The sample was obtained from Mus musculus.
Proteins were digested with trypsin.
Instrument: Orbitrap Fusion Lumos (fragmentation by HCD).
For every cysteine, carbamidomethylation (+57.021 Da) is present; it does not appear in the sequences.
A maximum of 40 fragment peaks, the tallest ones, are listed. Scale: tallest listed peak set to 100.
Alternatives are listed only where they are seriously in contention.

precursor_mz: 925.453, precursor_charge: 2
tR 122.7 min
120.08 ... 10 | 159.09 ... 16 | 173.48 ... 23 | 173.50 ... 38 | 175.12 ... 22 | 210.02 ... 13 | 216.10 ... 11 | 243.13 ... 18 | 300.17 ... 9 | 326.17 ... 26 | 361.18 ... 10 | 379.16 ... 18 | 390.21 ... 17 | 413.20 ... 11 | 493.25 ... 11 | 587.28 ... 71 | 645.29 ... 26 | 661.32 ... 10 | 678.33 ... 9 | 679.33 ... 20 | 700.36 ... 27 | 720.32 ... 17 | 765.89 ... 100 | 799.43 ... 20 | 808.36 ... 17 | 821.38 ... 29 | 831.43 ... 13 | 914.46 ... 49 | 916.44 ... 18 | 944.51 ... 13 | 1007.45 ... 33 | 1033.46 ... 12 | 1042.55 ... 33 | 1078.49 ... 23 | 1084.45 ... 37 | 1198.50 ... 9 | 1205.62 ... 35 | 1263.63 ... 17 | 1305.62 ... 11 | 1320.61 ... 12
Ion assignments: imm F (120.08) | y1+ (175.12) | int(DPL) (326.17) | y3+ (361.18) | y5+ (587.28) | b6+ (645.29) | y6+ (700.36) | y13++ (765.89) | y7+ (799.43) | b7+ (808.36) | y8+ (914.46) | parent-H2O++ (916.44) | b9-H2O+ (1033.46) | y9+ (1042.55) | y10+ (1205.62) | b11+ (1263.63)
Proposed sequence: FGDPLDYKDVIPEADR (99%)
Mods: none
Calculated mass: 1848.8894 Da
Matched intensity: 54%
Bonds covered: 9 of 15
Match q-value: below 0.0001
Neutral mass: 1848.891 Da